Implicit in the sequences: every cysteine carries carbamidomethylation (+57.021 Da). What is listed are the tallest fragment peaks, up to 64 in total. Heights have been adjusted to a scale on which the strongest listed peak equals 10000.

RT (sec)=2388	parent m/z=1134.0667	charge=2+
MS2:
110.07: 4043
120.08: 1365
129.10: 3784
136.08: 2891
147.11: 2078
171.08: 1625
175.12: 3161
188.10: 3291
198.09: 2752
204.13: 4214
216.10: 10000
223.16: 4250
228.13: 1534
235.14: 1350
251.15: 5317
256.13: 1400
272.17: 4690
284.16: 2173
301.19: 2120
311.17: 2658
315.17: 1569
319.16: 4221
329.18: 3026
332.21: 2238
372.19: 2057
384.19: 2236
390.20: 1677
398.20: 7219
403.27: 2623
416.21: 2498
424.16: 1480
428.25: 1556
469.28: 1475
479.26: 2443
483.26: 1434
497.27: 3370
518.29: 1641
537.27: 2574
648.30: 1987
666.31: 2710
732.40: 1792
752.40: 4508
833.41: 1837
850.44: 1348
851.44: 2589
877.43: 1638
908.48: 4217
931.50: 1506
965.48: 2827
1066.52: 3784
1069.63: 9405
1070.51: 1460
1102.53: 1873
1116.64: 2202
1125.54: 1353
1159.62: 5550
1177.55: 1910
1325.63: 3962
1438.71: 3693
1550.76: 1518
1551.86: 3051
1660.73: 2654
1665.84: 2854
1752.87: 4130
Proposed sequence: NTLSVSGGLLMQTNGKEFAN(deam)GK - firm
Modifications: deamidation on N20
Molecular formula: C96H159N27O34S
Calculated monoisotopic mass: 2266.1263 Da
Bonds covered: 16 of 21
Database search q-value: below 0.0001
Neutral mass: 2266.119 Da
Residues the ladder does not order: N1-T2, G7-L9, M11-Q12, G15-K16
Matched peaks:
120.08 → imm F
129.10 → y1-H2O
147.11 → y1
188.10 → a2
198.09 → b2-H2O
204.13 → y2
216.10 → b2
228.13 → int. GGL
301.19 → a3
311.17 → b3-H2O
315.17 → int. GKE
319.16 → y3
329.18 → b3
372.19 → y4-H2O
390.20 → y4
398.20 → b4-H2O
416.21 → b4
497.27 → b5-H2O
537.27 → y5
648.30 → y6-H2O
666.31 → y6
833.41 → y16^2
851.44 → y8
965.48 → y9
1066.52 → y10
1177.55 → y11-NH3
1325.63 → y12
1438.71 → y13
1665.84 → y16
1752.87 → y17

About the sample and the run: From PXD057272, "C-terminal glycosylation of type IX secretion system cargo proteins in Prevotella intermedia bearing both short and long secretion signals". Material from Prevotella intermedia ATCC 25611 = DSM 20706 was analysed. Sample conditions: strain: ATCC 25611; medium: brain-heart infusion and tryptic soy broth with hemin, vitamin K and cysteine; time: 24 h growth. Digest: trypsin. Instrument | Orbitrap Fusion Lumos.